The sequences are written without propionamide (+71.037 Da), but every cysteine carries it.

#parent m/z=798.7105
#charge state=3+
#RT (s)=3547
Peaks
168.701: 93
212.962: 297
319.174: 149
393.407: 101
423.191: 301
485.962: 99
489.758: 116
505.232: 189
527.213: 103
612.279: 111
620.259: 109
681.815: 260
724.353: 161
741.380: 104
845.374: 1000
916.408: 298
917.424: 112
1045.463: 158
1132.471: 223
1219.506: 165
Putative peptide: NNQSALLYGTLSSEAPQDGESGR
Est. probability: 90%
PTMs: none
Chemical formula: C98H156N30O40
Mass error: +0.1 ppm
Share of listed intensity explained: 69%
Bond coverage: 9 of 22
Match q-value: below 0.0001
Observed mass: 2393.110 Da
Explained peaks:
| m/z | ion |
|---|---|
| 319.174 | y3 |
| 423.191 | y8^2 |
| 505.232 | y5 |
| 620.259 | y6 |
| 724.353 | b7-17 |
| 741.380 | b7 |
| 845.374 | y8 |
| 916.408 | y9 |
| 1045.463 | y10 |
| 1132.471 | y11 |
| 1219.506 | y12 |

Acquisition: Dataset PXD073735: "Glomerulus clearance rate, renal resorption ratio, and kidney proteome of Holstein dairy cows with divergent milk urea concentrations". Organism: Bos taurus. Recorded for this sample: strain: German Holstein; material: kidney cortex and medulla; medium: total mixed ration, 15% crude protein. Peptides were generated by digestion with trypsin. Instrument: Q Exactive HF.